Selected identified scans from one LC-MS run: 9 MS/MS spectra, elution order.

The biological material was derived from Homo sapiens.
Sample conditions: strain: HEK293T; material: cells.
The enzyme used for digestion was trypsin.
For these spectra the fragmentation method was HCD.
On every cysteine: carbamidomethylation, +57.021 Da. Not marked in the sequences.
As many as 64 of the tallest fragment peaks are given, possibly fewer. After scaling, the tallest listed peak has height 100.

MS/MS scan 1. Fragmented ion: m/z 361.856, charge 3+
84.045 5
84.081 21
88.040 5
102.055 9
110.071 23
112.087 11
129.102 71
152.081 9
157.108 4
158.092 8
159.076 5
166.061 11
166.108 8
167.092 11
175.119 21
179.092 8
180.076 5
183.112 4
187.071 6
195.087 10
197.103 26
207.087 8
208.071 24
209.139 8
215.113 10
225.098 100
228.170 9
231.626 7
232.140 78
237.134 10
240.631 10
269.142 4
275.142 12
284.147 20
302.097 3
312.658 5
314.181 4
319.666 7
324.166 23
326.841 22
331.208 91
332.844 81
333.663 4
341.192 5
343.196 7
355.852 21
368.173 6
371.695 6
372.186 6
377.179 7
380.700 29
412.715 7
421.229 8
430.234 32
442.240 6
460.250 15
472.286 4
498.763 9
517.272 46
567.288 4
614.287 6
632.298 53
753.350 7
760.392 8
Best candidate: SHVKN(deam)GEVGR
Match probability: 99%
Alternative assignments: none
Modifications: deamidation on N5 | Monoisotopic mass: 1082.5469 Da
Marked peaks:
y1	175.12
y2	232.14
y3	331.21
y3^2	166.11
y4	460.25
y5	517.27
y6	632.30
y7	760.39
y7^2	380.70
y8^2	430.23
y9^2	498.76
y9^3	332.84
b2	225.10
b3	324.17
b5	567.29
b5^2	284.15
b6^2	312.66
b7	753.35
b7^2	377.18
y1-18	157.11
y1-17	158.09
y2-17	215.11
y3-17	314.18
y4-18	442.24
y6-18	614.29
y7-18^2	371.70
y7-17^2	372.19
y8-18^2	421.23
b2-18	207.09
b5-18^2	275.14
b7-18^2	368.17
a2	197.10
prec-18^3	355.85
internal GE-28	159.08
internal GE	187.07
internal HV-28	209.14
internal VK	228.17
internal HV	237.13
internal N(deam)GE	302.10
internal VKN(deam)	343.20
immonium E-18	84.05
immonium K-17	84.08
immonium E	102.06
immonium H	110.07
immonium R-17	112.09

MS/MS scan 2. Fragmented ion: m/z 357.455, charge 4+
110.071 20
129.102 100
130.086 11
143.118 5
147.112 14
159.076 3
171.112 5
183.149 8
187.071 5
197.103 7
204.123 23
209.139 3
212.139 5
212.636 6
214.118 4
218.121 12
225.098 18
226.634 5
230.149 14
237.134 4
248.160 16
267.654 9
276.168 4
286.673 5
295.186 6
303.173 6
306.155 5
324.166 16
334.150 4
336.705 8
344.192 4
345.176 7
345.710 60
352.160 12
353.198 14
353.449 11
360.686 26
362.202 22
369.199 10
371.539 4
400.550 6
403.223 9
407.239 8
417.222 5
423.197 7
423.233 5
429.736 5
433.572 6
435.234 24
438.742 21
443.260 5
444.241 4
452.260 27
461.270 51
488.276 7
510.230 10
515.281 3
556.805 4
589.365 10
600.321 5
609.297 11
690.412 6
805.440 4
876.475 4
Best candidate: KVSHVADTKVNTK
Match probability: 99%
Alternative assignments: none
Modifications: none | Monoisotopic mass: 1425.7940 Da
Marked peaks:
y1	147.11
y2	248.16
y3	362.20
y4	461.27
y5	589.37
y5^2	295.19
y6	690.41
y6^2	345.71
y7	805.44
y7^2	403.22
y8	876.48
y8^2	438.74
y9^2	488.28
y10^2	556.81
y10^3	371.54
y11^2	600.32
y11^3	400.55
y12^3	433.57
b4	452.26
b4^2	226.63
b5^2	276.17
b7^2	369.20
y1-18	129.10
y1-17	130.09
y2-18	230.15
y3-18	344.19
y3-17	345.18
y4-18	443.26
y4-17	444.24
y5-17^2	286.67
y6-18^2	336.71
y8-18^2	429.74
b4-17	435.23
b4-17^2	218.12
b5-17^2	267.65
b6-17^2	303.17
b7-17^2	360.69
prec-17^4	353.20
internal VA-28	143.12
internal AD-28	159.08
internal VA	171.11
internal AD	187.07
internal SH-28	197.10
internal HV-28	209.14
internal VN	214.12
internal SH	225.10
internal HV	237.13
internal VSH-18	306.16
internal VSH	324.17
internal HVAD	423.20
internal VSHV	423.23
immonium H	110.07
prec-17^4+i	353.45

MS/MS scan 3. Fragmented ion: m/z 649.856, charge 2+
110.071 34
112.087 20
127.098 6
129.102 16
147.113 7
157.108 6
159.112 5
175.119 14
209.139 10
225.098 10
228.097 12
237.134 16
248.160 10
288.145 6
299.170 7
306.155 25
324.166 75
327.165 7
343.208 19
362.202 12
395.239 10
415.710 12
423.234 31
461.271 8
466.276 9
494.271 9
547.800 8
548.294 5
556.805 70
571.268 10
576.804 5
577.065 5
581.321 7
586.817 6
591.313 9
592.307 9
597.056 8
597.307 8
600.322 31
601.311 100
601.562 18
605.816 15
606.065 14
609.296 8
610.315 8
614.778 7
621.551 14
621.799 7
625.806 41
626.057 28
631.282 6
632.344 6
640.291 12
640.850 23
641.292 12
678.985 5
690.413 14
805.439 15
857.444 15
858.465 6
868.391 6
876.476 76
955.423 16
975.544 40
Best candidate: VSHVADTKVNTK
Match probability: 99%
Alternative assignments: none
Modifications: none | Monoisotopic mass: 1297.6990 Da
Marked peaks:
y1	147.11
y2	248.16
y3	362.20
y4	461.27
y6	690.41
y7	805.44
y8	876.48
y9	975.54
y10^2	556.81
y11^2	600.32
b3	324.17
b4	423.23
b5	494.27
b6	609.30
b11^2	576.80
y1-18	129.10
y8-18	858.47
y10-18^2	547.80
y10-17^2	548.29
y11-18^2	591.31
b3-18	306.16
a2	159.11
a4	395.24
a5	466.28
prec-18^2	640.85
internal HV-28	209.14
internal SH	225.10
internal HV	237.13
immonium H	110.07

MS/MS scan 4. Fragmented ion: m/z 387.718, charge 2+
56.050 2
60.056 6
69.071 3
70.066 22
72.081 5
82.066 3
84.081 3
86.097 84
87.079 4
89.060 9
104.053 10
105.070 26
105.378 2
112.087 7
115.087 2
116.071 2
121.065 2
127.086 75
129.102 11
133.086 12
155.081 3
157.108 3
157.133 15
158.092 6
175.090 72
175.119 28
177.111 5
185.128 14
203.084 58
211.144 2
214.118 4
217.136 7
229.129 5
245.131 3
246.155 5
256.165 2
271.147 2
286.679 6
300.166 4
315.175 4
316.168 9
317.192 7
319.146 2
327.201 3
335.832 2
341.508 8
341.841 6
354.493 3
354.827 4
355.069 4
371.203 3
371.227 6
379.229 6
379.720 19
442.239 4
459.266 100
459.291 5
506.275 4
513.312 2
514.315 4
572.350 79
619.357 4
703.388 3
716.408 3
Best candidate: AMIAAAAR
Match probability: 99%
Alternative assignments: none
Modifications: none | Monoisotopic mass: 773.4218 Da
Marked peaks:
y1	175.12
y2	246.16
y3	317.19
y5	459.27
y6	572.35
y6^2	286.68
y7	703.39
b2	203.08
b3	316.17
y1-18	157.11
y1-17	158.09
y2-17	229.13
y3-17	300.17
y4-17	371.20
y5-17	442.24
a2	175.09
internal IA-28	157.13
internal IA	185.13
internal AAA	214.12
internal MI-28	217.14
internal MI	245.13
internal IAA	256.17
internal IAAA	327.20
immonium L/I	86.10
immonium M	104.05
immonium R-17	112.09

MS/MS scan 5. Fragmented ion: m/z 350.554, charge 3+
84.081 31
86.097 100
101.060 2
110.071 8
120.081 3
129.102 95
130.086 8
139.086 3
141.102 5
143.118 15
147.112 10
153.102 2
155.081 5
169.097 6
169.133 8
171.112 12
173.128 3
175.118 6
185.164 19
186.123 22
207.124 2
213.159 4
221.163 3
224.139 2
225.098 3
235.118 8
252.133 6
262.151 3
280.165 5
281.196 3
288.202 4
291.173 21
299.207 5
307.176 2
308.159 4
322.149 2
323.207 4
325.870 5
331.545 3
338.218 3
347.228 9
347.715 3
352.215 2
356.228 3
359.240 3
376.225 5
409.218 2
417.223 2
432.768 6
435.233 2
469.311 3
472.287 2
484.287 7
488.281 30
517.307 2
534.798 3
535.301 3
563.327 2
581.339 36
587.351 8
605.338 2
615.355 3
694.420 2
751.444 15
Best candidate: GKIGLPHSIK
Match probability: 99%
Alternative assignments: none
Modifications: none | Monoisotopic mass: 1048.6393 Da
Marked peaks:
y1	147.11
y3	347.23
y4	484.29
y5	581.34
y5^2	291.17
y6	694.42
y6^2	347.72
y7	751.44
y7^2	376.23
y8^2	432.77
y9^3	331.55
b2	186.12
b3	299.21
b4	356.23
b5	469.31
b7^2	352.22
y1-18	129.10
y1-17	130.09
y5-18	563.33
b2-17	169.10
b3-18	281.20
b3-18^2	141.10
b4-18	338.22
internal IG-28	143.12
internal IG	171.11
internal PH-28	207.12
internal HS	225.10
internal PH	235.12
internal PHS	322.15
internal LPHS	435.23
immonium K-17	84.08
immonium L/I	86.10
immonium H	110.07

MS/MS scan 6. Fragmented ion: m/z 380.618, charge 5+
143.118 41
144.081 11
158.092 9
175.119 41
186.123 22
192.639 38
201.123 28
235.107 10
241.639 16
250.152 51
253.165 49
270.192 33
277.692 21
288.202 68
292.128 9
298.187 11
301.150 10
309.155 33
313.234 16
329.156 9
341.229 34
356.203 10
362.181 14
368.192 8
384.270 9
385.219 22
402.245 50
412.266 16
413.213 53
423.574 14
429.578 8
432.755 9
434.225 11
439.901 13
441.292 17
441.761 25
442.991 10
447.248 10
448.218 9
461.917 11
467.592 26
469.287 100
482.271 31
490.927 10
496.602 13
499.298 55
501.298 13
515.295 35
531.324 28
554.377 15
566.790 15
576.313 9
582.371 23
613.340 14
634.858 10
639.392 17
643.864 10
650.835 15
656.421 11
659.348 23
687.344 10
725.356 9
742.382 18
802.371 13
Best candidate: LRAAGIGKDFKENPNLR
Match probability: 99%
Alternative assignments: none
Modifications: none | Monoisotopic mass: 1898.0486 Da
Marked peaks:
y1	175.12
y2	288.20
y3	402.25
y4	499.30
y4^2	250.15
y5	613.34
y6	742.38
y9^2	566.79
y11^2	659.35
y11^3	439.90
y13^3	496.60
b2	270.19
b3	341.23
b4	412.27
b5	469.29
b6	582.37
b7	639.39
b9^2	441.76
b10^2	515.30
b12^2	643.86
b12^3	429.58
b13^3	467.59
y1-17	158.09
y3-17	385.22
y4-17	482.27
y4-17^2	241.64
y6-17	725.36
y11-17^2	650.84
b2-17	253.17
b9-18^2	432.76
b12-18^2	634.86
a3	313.23
a4	384.27
a5	441.29
a6	554.38
internal GK	186.12
internal GKD	301.15
internal RAAG	356.20
internal GKDF	448.22

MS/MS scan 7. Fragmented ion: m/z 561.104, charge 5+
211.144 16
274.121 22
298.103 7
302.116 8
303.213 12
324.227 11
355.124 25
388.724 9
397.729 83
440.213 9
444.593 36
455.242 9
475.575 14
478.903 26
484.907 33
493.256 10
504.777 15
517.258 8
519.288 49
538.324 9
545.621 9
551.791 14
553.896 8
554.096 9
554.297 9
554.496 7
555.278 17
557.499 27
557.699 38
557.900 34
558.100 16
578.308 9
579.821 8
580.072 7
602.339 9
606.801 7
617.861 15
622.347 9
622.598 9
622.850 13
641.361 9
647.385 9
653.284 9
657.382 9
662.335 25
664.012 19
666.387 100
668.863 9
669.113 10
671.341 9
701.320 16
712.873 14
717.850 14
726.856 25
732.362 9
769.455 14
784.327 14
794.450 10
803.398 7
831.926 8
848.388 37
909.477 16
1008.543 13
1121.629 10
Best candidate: EGEGLGKNKEGNKEPILVDFKTDRK
Match probability: 90%
Alternative assignments: none
Modifications: none | Monoisotopic mass: 2800.4719 Da
Marked peaks:
y2	303.21
y4	519.29
y5	647.39
y6	794.45
y6^2	397.73
y7	909.48
y7^2	455.24
y8	1008.54
y8^2	504.78
y9	1121.63
y10^2	617.86
y11^2	666.39
y11^3	444.59
b7	671.34
y6-18^2	388.72
y11-18^2	657.38
b3-18	298.10
b4-18	355.12
b13-18^2	662.34
b14-18^2	726.86
b16-18^2	831.93
prec-18^5	557.50
prec-17^5	557.70
internal PI	211.14
internal PIL	324.23
internal PILVD	538.32
prec-17^5+i	557.90
prec-17^5+2i	558.10

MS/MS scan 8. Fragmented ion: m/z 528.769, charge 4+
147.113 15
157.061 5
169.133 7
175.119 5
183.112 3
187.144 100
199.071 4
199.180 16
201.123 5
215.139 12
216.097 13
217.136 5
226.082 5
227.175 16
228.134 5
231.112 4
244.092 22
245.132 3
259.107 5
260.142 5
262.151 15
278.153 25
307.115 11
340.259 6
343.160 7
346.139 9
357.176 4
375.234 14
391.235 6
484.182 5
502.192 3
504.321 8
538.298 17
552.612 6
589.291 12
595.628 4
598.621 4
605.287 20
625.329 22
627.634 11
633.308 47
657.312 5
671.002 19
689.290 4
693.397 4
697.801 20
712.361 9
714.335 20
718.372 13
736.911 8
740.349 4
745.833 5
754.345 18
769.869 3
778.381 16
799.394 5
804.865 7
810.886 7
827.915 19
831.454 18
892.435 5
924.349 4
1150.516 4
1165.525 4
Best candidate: TLNEVKNYERDMDIIMK
Match probability: 99%
Alternative assignments: none
Modifications: none | Monoisotopic mass: 2111.0391 Da
Marked peaks:
y1	147.11
y2	278.15
y3	391.24
y4	504.32
y10^2	657.31
y11^2	714.34
y12^2	778.38
y13^2	827.92
y14^2	892.44
y15^3	633.31
y16^3	671.00
b2	215.14
b13^2	804.87
y2-18	260.14
y12-17^2	769.87
a2	187.14
internal II-28	199.18
internal NE-28	216.10
internal IM-28	217.14
internal NE-18	226.08
internal II	227.18
internal LN	228.13
internal NE	244.09
internal IM	245.13
internal NEV	343.16
internal LNE	357.18

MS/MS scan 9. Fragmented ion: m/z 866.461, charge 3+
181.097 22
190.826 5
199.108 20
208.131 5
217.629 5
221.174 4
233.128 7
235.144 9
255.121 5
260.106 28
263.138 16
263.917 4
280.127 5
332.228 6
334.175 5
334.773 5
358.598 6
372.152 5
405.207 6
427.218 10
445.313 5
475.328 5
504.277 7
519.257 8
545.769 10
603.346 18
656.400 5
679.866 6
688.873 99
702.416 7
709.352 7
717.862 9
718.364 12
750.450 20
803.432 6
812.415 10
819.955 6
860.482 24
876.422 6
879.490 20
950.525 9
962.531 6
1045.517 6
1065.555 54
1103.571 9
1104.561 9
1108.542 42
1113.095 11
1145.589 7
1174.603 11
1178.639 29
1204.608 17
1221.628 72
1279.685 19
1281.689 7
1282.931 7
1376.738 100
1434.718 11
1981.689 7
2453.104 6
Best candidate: GAMLTNTGKYAIPTIDAEAYAIGKK
Match probability: 99%
Alternative assignments: none
Modifications: none | Monoisotopic mass: 2596.3571 Da
Marked peaks:
y3	332.23
y4	445.31
y7	750.45
y8	879.49
y9	950.53
y10	1065.56
y11	1178.64
y12	1279.69
y13	1376.74
y13^2	688.87
y21^2	1113.10
b3	260.11
b10^2	519.26
b11	1108.54
b12	1221.63
y13-18^2	679.87
b11-18^2	545.77
b12-17	1204.61
internal PT-18	181.10
internal PT	199.11
internal PTID	427.22